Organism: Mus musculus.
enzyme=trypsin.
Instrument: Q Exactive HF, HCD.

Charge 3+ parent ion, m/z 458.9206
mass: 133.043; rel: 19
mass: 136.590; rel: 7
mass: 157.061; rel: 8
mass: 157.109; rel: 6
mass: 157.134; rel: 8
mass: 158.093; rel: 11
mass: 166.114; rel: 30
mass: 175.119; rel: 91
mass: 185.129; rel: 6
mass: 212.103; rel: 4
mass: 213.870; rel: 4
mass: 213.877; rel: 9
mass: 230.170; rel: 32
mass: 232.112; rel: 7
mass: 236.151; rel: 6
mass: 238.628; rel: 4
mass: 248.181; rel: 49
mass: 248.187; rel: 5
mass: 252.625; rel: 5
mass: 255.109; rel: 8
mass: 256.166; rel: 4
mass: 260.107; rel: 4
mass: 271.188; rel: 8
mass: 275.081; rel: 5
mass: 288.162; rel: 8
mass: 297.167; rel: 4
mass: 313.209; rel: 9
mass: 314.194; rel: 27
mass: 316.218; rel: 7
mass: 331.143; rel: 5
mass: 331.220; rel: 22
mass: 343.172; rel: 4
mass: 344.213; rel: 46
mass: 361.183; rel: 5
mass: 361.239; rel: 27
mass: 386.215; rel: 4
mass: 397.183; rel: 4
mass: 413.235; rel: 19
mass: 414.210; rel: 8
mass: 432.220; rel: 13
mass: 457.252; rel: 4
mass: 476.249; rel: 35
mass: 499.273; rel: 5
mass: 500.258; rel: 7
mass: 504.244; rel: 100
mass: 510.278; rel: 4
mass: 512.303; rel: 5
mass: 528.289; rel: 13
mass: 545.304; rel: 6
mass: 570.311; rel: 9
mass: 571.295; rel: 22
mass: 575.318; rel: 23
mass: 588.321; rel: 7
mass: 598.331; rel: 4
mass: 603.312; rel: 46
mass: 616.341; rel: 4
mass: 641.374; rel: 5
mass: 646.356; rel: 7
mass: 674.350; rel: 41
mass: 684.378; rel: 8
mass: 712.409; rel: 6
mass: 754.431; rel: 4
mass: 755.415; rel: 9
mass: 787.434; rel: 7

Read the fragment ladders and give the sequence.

Precursor m/z 458.9206 at 3+ works out to 1373.740 Da neutral mass.

The y ions, taken from the C-terminus, build up from water plus a proton (19.018):
y1 175.119: +156.101 = R
y2 331.220: +156.101 = R
y ion 588.321: +257.101 = a gap that may be A + W, or C(+57.02) + P, or E + Q (this step gives no order)
Step from the final y ion to the whole peptide (MH+): 786.43 = an open gap

b ions read from the N-terminal end; the starting point is a proton (1.007):
b1 344.213: +343.206 = N with the terminal +229.16
b2 504.244: +160.031 = C(+57.02)
b3 603.312: +99.068 = V
b4 674.350: +71.038 = A
b5 787.434: +113.084 = L/I

Combined: (tmt)-NC(cam)VAL[gap 257.101]RR. These steps give only the mass of each gap. Read L as L or I.

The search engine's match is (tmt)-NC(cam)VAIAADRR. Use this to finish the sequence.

257.101 = AAD (calculated 257.101)
Peptide mass: 1373.740 Da (calculated).

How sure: confident
Peak labels: immonium C(cam) (133.043), y1-H2O (157.109), AI-CO internal (157.134), y1-NH3 (158.093), y2++ (166.114), y1 (175.119), AI internal (185.129), intact tag (230.170), C(cam)V-CO internal (232.112), AIA internal (256.166), C(cam)V internal (260.107), y2-H2O (313.209), y2-NH3 (314.194), a1 (316.218), C(cam)VA internal (331.143), y2 (331.220), ADR internal (343.172), b1 (344.213), AADR internal (414.210), a2 (476.249), y4-H2O (499.273), y4-NH3 (500.258), b2 (504.244), y5-H2O (570.311), y5-NH3 (571.295), a3 (575.318), y5 (588.321), b3 (603.312), a4 (646.356), b4 (674.350), y6-NH3 (684.378), y7-H2O (754.431), y7-NH3 (755.415), b5 (787.434)